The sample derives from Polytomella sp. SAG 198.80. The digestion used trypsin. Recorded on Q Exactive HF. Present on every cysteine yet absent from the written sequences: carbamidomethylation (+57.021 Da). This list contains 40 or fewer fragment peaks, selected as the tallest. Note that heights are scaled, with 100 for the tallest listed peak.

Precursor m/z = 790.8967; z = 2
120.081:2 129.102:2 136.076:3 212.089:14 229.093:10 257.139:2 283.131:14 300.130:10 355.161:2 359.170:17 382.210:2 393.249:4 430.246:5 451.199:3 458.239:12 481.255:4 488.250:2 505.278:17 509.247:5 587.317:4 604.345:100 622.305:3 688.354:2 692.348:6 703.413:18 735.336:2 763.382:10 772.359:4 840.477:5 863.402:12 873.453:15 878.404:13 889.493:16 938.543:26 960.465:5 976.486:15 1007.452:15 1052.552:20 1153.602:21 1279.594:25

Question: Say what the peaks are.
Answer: y3 +FVK at 393.25 | y5 +PN at 604.35 | y6 +V at 703.41 | y7 +W at 889.49 | y8 +Y at 1052.55 | y9 +T at 1153.60 | b2 +NN at 229.09 | b3 +A at 300.13 | y1-H2O at 129.10 | y5-NH3 at 587.32 | PNF internal at 359.17 | TYW internal at 451.20 | VPNF internal at 458.24 | imm F at 120.08 | imm Y at 136.08

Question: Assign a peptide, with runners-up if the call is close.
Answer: NNAQTYWVPNFVK, 99%